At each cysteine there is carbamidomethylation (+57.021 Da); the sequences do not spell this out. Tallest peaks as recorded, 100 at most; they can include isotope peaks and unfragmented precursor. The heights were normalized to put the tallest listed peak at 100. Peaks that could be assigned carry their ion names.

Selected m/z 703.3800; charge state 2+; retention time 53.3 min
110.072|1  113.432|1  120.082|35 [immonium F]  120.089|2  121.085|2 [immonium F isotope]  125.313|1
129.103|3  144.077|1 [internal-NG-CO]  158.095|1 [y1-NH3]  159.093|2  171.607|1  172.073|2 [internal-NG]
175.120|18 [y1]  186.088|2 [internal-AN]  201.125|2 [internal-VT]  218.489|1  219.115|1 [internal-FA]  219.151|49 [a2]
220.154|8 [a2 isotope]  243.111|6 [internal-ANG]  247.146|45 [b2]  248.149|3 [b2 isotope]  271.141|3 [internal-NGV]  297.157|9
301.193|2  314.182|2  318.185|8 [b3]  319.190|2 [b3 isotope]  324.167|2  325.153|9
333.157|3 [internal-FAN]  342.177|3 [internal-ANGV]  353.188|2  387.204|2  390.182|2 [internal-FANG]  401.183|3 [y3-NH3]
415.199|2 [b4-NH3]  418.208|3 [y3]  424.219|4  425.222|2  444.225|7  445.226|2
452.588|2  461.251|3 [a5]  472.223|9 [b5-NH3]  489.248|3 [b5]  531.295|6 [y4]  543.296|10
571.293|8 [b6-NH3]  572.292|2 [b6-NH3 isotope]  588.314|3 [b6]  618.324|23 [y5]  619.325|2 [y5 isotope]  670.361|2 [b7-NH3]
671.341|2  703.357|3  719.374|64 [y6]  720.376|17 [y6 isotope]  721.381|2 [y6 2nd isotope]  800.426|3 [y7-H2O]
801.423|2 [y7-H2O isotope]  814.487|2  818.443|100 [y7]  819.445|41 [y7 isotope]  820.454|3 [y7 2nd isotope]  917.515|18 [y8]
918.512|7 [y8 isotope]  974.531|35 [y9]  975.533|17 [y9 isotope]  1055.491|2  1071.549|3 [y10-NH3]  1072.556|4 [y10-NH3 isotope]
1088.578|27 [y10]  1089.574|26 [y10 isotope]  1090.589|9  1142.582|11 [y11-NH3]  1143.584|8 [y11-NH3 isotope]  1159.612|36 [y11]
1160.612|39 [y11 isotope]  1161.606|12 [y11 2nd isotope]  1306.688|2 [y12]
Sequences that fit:
1) VFANGVVTSIQDR | confident
Mods: none
Precursor error: +6.6 ppm
Explained intensity: 90%
Backbone bonds with an ion: 11 of 12
Source protein: ADP-ribosylation factor GTPase-activating protein 3 (ARFGAP3, Q9NP61)
Species: Homo sapiens
Measured neutral mass: 1404.745 Da
Order not fixed by the main ion series: Q11-D12

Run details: This sample is of Homo sapiens origin. For these spectra the fragmentation method was HCD.